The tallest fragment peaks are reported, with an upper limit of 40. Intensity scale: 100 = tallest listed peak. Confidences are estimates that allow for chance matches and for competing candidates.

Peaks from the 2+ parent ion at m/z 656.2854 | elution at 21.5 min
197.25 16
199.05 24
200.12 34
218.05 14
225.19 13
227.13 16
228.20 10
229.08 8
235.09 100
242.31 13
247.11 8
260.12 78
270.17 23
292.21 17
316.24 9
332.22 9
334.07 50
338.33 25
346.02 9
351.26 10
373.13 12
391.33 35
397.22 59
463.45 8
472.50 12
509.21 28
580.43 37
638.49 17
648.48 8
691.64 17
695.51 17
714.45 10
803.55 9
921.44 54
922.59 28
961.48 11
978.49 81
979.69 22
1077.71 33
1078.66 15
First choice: SM(+15.99)VGPEDAGNYR
Posterior probability: 0.99
Lower-ranked matches: none
Elemental formula: C53H82N16O21S
Precursor error: +0.1 ppm
Taxon: Mus musculus
Measured neutral mass: 1310.556 Da
Peak annotations:
b2 235.09
y9 978.49
y8 921.44
b3 334.07
y5 580.43
b4 391.33
y10 1077.71
y4 509.21
y8 13C 922.59
y2 338.33
y9 13C 979.69
y6 695.51
y10 13C 1078.66
b4-H2O 373.13
y9-NH3 961.48
b7-H2O 714.45
b3-H2O 316.24
b8 803.55

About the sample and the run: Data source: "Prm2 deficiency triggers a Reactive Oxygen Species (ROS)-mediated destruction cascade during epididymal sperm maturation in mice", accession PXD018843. Biological source: Mus musculus. The study asks how loss of protamine 2 causes secondary sperm defects in mice. Epididymal sperm proteomes of Prm2-deficient, heterozygous and wild-type males were compared by label-free quantitative proteomics. Cleavage enzyme: trypsin. Instrument and fragmentation method: LTQ Orbitrap Elite, CID. MS2 resolution: low (0.5 m/z tolerance).